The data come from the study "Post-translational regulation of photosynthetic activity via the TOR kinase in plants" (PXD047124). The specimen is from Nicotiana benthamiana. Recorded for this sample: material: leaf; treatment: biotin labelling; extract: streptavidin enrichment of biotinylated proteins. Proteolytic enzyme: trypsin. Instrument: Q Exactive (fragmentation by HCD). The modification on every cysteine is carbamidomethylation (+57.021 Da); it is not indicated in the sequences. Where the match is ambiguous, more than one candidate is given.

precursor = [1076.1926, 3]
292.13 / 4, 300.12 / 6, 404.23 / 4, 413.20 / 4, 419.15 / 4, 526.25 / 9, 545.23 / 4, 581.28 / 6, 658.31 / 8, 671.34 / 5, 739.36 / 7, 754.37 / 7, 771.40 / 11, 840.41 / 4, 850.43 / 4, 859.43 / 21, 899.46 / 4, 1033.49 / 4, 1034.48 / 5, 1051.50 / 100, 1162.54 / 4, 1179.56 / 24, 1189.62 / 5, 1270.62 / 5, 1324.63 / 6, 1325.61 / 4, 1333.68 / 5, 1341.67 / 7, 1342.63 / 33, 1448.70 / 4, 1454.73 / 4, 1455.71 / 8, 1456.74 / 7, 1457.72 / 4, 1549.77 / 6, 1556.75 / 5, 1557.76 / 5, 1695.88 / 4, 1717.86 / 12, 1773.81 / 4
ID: NSNTQLLQELEALSETLYQPNTSSTSTTR
Estimated confidence: almost certain, 99%
Not ruled out: none in contention
Modifications: none; Monoisotopic mass: 3225.5637 Da; Error: -2.4 ppm; Matched intensity: 73%; Bond coverage: 13 of 28; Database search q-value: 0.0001; Precursor neutral mass: 3225.556 Da; Order taken from the database: N1-Q5, E9-E11, L13-E15, P20-N21, S23-R29
Assignments: [(739.36, "y7"), (840.41, "y8"), (1051.50, "y10"), (526.25, "y10^2+"), (1179.56, "y11"), (1342.63, "y12"), (1455.71, "y13"), (1556.75, "y14"), (545.23, "b5"), (658.31, "b6"), (771.40, "b7"), (899.46, "b8"), (1270.62, "b11"), (1341.67, "b12"), (1033.49, "y10-H2O"), (1034.48, "y10-NH3"), (1162.54, "y11-NH3"), (581.28, "y11-H2O^2+"), (1325.61, "y12-NH3"), (754.37, "b7-NH3"), (1324.63, "b12-NH3"), (292.13, "int(YQ)"), (1557.76, "y14 M+1")]